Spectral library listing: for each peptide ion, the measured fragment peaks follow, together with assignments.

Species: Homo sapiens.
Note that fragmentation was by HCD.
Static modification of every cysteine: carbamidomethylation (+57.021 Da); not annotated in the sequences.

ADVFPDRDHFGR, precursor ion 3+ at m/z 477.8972
101.072(9)
102.056(9)
104.054(7)
110.072(22) imm H
114.111(7)
115.087(6)
117.115(5)
120.081(66) imm F
121.122(5)
129.103(29)
130.087(10)
136.076(18)
141.066(15)
141.103(6)
147.113(14)
158.093(5) y1-NH3
159.077(12) a2
159.092(6)
175.119(31) y1
187.072(18) b2
187.108(9)
195.088(8)
201.124(5)
219.150(22)
234.145(6)
240.135(5)
246.156(5)
258.146(5) a3
272.174(8)
286.139(9) b3
288.203(6)
301.131(5)
303.178(6)
333.830(7)
379.210(5) y3
394.202(20) y6++
431.237(11)
443.201(5) y7-NH3++
460.268(6)
484.216(6) internal PDRD
491.238(6) y8-H2O++
491.730(15) y8-NH3++
494.300(5)
495.834(28)
500.242(100) y8++
516.269(23) y4
517.266(15)
519.303(7)
564.771(5) y9-H2O++
565.266(8) y9-NH3++
565.872(5)
573.777(60) y9++
588.327(7)
623.311(36) y10++
631.289(8) y5
644.348(7)
660.823(9)
680.824(19) y11++
692.258(6)
709.339(7)
716.342(7) p++
743.283(5)
786.425(5)
905.380(5)
Reliability: high

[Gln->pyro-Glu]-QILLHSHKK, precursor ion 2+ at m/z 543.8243
110.072(100) imm H
115.322(4)
129.066(10)
129.103(99) y1-H2O
130.087(45) y1-NH3
136.076(8)
147.113(61) y1
152.082(5)
181.315(6)
197.129(38) a2
208.073(6)
225.099(68) internal HS
251.151(7) internal LH
257.197(12) y2-H2O
266.162(57) internal HK
275.210(36) y2
276.531(7)
287.889(7)
299.668(6)
310.215(8) a3
314.136(13)
318.684(36) y5++
326.136(17)
338.208(38) b3
344.148(8)
353.194(44) internal SHK
375.225(15) y6++
412.267(29) y3
431.765(16) y7++
470.773(44) b8++
479.782(10)
490.254(33) internal HSHK
499.301(65) y4
534.823(13) p-H2O++
536.720(8)
560.358(36) a5
588.348(40) b5
603.336(15)
618.344(13) y5-H2O
636.355(89) y5
675.386(30) b6
716.423(10)
734.681(10)
749.445(32) y6
784.443(9)
794.440(11) b7-H2O
807.424(9)
940.541(15) b8
941.538(17) b8 iso1
958.549(14)
Reliability: high

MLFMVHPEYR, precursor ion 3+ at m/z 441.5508
102.056(10) imm E
103.055(4)
104.053(47) imm M
110.072(60) imm H
120.081(85) imm F
129.103(18)
130.086(9)
136.076(15) imm Y
143.118(5)
147.113(18)
158.093(4) y1-NH3
166.061(4)
172.116(44)
175.119(29) y1
183.149(9)
197.129(13)
199.108(4) internal PE-CO
199.181(18)
201.124(18)
203.119(16)
209.140(4) internal VH-CO
215.139(8)
217.137(85) a2
220.108(4)
227.102(4) internal PE
227.176(8)
233.166(14) internal LF-CO
237.135(11) internal VH
243.134(5)
245.132(8) b2
246.181(13)
251.122(24) internal FM-CO
261.160(22) internal LF
279.116(19) internal FM
282.643(9) y4++
296.196(9)
301.188(25)
305.041(4)
328.151(4)
338.183(33) y2
351.172(24) y5++
368.177(5) internal MVH
392.200(4) b3
392.707(22)
399.792(4)
400.708(3) y6++
410.239(8)
439.843(11)
466.228(14) y7++
467.225(7) y3
487.249(7)
495.835(13)
539.763(15) y8++
559.296(5)
563.260(9)
564.278(100) y4
653.351(5)
656.398(8)
685.330(4)
687.353(4)
701.337(44) y5
784.402(19)
800.404(27) y6
931.450(13) y7
Reliability: high